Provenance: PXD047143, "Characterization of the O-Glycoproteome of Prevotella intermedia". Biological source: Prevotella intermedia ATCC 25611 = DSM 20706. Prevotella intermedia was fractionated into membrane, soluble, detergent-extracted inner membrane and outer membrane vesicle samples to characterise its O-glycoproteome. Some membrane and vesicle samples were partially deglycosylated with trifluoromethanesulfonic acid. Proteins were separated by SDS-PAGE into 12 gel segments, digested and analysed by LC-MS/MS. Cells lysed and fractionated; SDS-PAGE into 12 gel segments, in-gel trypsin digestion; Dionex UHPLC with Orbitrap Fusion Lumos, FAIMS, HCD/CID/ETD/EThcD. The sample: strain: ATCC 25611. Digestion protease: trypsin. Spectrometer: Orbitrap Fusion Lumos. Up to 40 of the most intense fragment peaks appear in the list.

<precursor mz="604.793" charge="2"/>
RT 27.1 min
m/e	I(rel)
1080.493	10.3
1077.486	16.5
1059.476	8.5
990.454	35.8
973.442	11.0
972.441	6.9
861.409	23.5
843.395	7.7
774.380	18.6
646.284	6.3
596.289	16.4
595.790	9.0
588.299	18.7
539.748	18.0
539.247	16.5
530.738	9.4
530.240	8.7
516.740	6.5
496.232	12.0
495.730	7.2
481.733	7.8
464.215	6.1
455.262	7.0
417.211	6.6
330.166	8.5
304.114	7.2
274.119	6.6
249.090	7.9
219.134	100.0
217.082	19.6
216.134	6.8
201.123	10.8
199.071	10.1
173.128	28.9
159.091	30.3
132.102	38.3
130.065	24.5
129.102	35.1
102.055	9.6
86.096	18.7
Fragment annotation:
ion	m/z
y2+	219.134
y1+	132.102
b8+	990.454
imm(W)	159.091
b7+	861.409
SE internal	217.082
imm(L/I)	86.096
b5+	588.299
b6+	774.380
b9++ 13C	539.748
b9++	539.247
b9+	1077.486
y2-H2O+	201.123
y9+	1080.493
SE-H2O internal	199.071
imm(E)	102.055
b9-NH3++	530.738
parent-H2O++	595.790
b9-H2O++	530.240
b9-H2O+	1059.476
y3-H2O+	330.166
b7-H2O+	843.395
SES internal	304.114
b8++	495.730
b4-H2O+	455.262
b8-H2O+	972.441
b2+	216.134
WS internal	274.119
Candidate peptides: {"KSKEDWSESI": "50%", "KSKEDWSESL": "50%"}
Leucine and isoleucine cannot be told apart here.